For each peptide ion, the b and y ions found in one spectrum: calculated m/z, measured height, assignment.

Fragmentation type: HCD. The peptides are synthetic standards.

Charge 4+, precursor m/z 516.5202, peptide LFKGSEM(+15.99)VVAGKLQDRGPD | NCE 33
134.045 80 "y1"
231.098 60 "y2"
261.160 90 "b2"
288.119 40 "y3"
331.679 40 "b6(2+)"
400.698 20 "y7(2+)"
405.197 180 "b7(2+)"
444.220 110 "y4"
454.731 20 "b8(2+)"
464.746 130 "y8(2+)"
493.257 340 "y9(2+)"
528.775 999 "y10(2+)"
533.308 20 "b5"
559.247 140 "y5"
578.309 709 "y11(2+)"
601.640 210 "y17(3+)"
627.844 270 "y12(2+)"
650.663 180 "y18(3+)"
662.351 150 "b6"
687.306 280 "y6"
701.361 30 "y13(2+)"
800.390 370 "y7"
809.386 190 "b7"
837.909 150 "y16(2+)"
908.455 70 "b8"
928.485 30 "y8"
985.506 100 "y9"
1056.543 100 "y10"
1155.612 20 "y11"

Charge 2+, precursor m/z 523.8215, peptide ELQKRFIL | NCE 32
132.102 190 "y1"
243.134 130 "b2"
245.186 90 "y2"
328.198 50 "b5(2+)"
338.729 30 "y5(2+)"
371.193 30 "b3"
401.732 80 "b6(2+)"
402.758 230 "y6(2+)"
458.274 340 "b7(2+)"
459.300 330 "y7(2+)"
548.355 340 "y4"
655.389 80 "b5"
676.450 739 "y5"
802.457 80 "b6"
804.509 999 "y6"
915.541 80 "b7"

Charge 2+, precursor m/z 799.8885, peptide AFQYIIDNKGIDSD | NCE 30
134.045 90 "y1"
219.113 400 "b2"
221.077 190 "y2"
336.104 110 "y3"
347.171 999 "b3"
449.188 30 "y4"
510.235 529 "b4"
623.319 190 "b5"
634.304 160 "y6"
736.403 40 "b6"
748.347 370 "y7"
863.374 490 "y8"
976.458 729 "y9"
1089.542 360 "y10"
1150.589 80 "b10"
1252.606 360 "y11"
1263.673 50 "b11"

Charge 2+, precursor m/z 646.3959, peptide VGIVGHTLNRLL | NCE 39
132.102 40 "y1"
157.097 130 "b2"
245.186 20 "y2"
270.181 430 "b3"
401.287 70 "y3"
433.764 230 "y7(2+)"
462.275 130 "y8(2+)"
511.809 150 "y9(2+)"
515.330 150 "y4"
524.307 50 "b10(2+)"
563.330 40 "b6"
568.351 20 "y10(2+)"
596.862 70 "y11(2+)"
628.414 350 "y5"
664.378 20 "b7"
729.462 729 "y6"
866.521 310 "y7"
891.505 20 "b9"
923.542 999 "y8"
1022.611 380 "y9"
1047.606 10 "b10"
1135.695 20 "y10"
1192.716 60 "y11"

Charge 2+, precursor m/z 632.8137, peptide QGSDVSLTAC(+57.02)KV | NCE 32
118.086 20 "y1"
186.087 150 "b2"
246.181 440 "y2"
273.119 70 "b3"
388.146 100 "b4"
406.212 480 "y3"
477.249 350 "y4"
487.215 30 "b5"
574.274 150 "b11(2+)"
578.297 559 "y5"
691.381 300 "y6"
778.413 999 "y7"
788.378 20 "b8"
877.481 200 "y8"
992.508 110 "y9"
1019.446 10 "b10"
1079.540 120 "y10"
1136.562 130 "y11"

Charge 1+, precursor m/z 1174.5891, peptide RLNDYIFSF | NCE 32
270.192 40 "b2"
384.235 70 "b3"
499.262 999 "b4"
662.326 70 "b5"
775.410 50 "b6"
922.478 50 "b7"
1009.510 80 "b8"

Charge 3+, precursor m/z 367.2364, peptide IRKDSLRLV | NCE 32
118.086 170 "y1"
199.647 40 "b3(2+)"
231.170 80 "y2"
257.161 539 "b4(2+)"
270.192 280 "b2"
300.677 70 "b5(2+)"
357.219 230 "b6(2+)"
387.271 849 "y3"
398.287 270 "b3"
415.758 30 "y7(2+)"
435.269 599 "b7(2+)"
491.811 60 "b8(2+)"
493.809 819 "y8(2+)"
500.355 629 "y4"
513.314 250 "b4"
587.388 999 "y5"
600.346 120 "b5"
702.414 270 "y6"
713.430 80 "b6"
830.509 50 "y7"

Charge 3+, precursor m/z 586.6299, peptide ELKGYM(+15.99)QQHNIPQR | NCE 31
175.119 140 "y1"
243.134 50 "b2"
303.178 20 "y2"
382.712 180 "y6(2+)"
400.230 999 "y3"
428.250 40 "b4"
510.770 40 "y8(2+)"
513.314 270 "y4"
566.266 40 "b9(2+)"
584.288 170 "y9(2+)"
623.288 60 "b10(2+)"
627.357 579 "y5"
665.820 140 "y10(2+)"
679.830 20 "b11(2+)"
694.330 899 "y11(2+)"
758.378 450 "y12(2+)"
764.416 410 "y6"
866.408 20 "b7"
892.475 100 "y7"
1020.533 60 "y8"

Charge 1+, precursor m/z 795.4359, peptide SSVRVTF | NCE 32
166.086 45 "y1"
175.071 104 "b2"
267.134 75 "y2"
274.140 104 "b3"
430.241 999 "b4"
522.303 104 "y4"
529.309 164 "b5"
630.357 388 "b6"

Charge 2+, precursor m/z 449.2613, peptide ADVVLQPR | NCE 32
175.119 50 "y1"
187.071 150 "b2"
272.172 210 "y2"
286.140 270 "b3"
385.208 40 "b4"
400.230 210 "y3"
513.314 999 "y4"
612.383 869 "y5"
711.451 250 "y6"
826.478 60 "y7"

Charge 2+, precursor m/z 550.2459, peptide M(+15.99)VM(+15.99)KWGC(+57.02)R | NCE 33
175.119 450 "y1"
247.111 220 "b2"
353.676 70 "y5(2+)"
392.171 619 "y3"
394.146 140 "b3"
427.194 519 "y6(2+)"
476.728 170 "y7(2+)"
578.250 999 "y4"
706.345 549 "y5"
853.381 380 "y6"
952.449 130 "y7"